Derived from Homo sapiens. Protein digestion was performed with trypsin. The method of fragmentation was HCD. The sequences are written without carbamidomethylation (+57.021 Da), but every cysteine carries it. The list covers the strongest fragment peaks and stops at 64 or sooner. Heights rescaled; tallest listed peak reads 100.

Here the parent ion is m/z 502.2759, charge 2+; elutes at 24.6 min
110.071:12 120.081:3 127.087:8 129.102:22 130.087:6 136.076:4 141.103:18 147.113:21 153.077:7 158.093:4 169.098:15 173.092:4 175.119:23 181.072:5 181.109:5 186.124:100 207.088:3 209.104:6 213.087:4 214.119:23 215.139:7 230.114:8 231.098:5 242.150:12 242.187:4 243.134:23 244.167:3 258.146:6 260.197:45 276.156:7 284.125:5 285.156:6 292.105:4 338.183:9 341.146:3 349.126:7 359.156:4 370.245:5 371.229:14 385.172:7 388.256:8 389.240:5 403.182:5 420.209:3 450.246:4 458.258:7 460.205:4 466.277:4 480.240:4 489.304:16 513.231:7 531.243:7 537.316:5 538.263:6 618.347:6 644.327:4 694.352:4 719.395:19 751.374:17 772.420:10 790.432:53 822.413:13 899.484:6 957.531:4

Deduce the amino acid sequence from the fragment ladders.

In neutral form, the 2+ precursor at m/z 502.2759 has a mass of 1002.537 Da.

y ladder as read from the C-terminus, with water plus a proton (19.018) as the base:
y1 147.113: +128.095 = K
y2 260.197: +113.084 = L/I
y3 388.256: +128.059 = Q
y4 489.304: +101.048 = T
y5 618.347: +129.043 = E
y6 719.395: +101.048 = T
y7 790.432: +71.037 = A
MH+ minus the last y ion: 213.11 = tentatively G + R, or N + V, order unknown

b ladder, starting at 1.007 for a proton, read from the N-terminus:
b2 214.119: +213.112 = tentatively G + R, or N + V, order unknown
b3 285.156: +71.037 = A

That gives [213.112 Da]ATETQLK; these steps do not settle the rest. Leu and Ile weigh the same, so both are written L.

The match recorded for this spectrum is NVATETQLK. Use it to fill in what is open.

- NV: calculated 213.111, observed 213.112
The peptide's calculated mass is 1002.535 Da.

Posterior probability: 0.99
Annotated peaks:
ion	m/z
y1-18	129.10
y1-17	130.09
y1	147.11
internal AT	173.09
a2	186.12
internal TE-18	213.09
b2	214.12
internal TQ	230.11
internal TE	231.10
internal QL	242.15
y2-18	242.19
y2	260.20
b3	285.16
internal ETQ-18	341.15
internal ETQ	359.16
y3-18	370.25
y3-17	371.23
y3	388.26
internal ATET	403.18
internal TETQ	460.21
y4	489.30
y5	618.35
y6	719.40
y7-18	772.42
y7	790.43